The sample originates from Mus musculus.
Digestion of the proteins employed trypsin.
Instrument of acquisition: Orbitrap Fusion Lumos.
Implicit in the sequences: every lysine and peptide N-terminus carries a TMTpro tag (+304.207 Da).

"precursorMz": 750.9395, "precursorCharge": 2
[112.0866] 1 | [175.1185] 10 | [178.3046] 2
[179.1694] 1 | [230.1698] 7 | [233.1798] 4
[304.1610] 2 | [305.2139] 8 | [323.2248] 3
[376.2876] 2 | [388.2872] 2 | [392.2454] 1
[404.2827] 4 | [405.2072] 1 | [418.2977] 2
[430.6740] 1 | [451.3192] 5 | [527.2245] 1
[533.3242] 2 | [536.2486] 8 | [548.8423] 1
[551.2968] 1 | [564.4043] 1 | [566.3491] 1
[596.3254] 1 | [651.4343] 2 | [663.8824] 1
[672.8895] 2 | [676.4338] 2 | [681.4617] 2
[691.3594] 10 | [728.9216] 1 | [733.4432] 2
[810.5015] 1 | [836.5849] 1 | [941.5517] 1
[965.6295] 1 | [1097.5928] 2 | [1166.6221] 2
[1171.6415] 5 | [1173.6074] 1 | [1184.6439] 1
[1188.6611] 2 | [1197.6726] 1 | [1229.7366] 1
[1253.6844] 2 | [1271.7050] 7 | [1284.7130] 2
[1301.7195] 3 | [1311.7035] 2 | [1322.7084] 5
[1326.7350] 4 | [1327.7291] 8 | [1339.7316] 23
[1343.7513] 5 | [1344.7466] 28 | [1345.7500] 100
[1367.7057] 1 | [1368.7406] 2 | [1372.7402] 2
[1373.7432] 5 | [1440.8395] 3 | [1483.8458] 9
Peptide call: VKEMTER - 0.90
Mods: only the fixed ones; Calculated mass: 1499.8627 Da; Matched intensity: 13%; Backbone bonds with an ion: 6 of 6
Marked peaks: 175.1185 = y1; 304.1610 = y2; 405.2072 = y3; 536.2486 = y4; 1097.5928 = y6; 404.2827 = b1; 836.5849 = b2; 965.6295 = b3; 548.8423 = b4++; 663.8824 = b6++; 376.2876 = a1; 112.0866 = imm R-NH3; 305.2139 = whole tag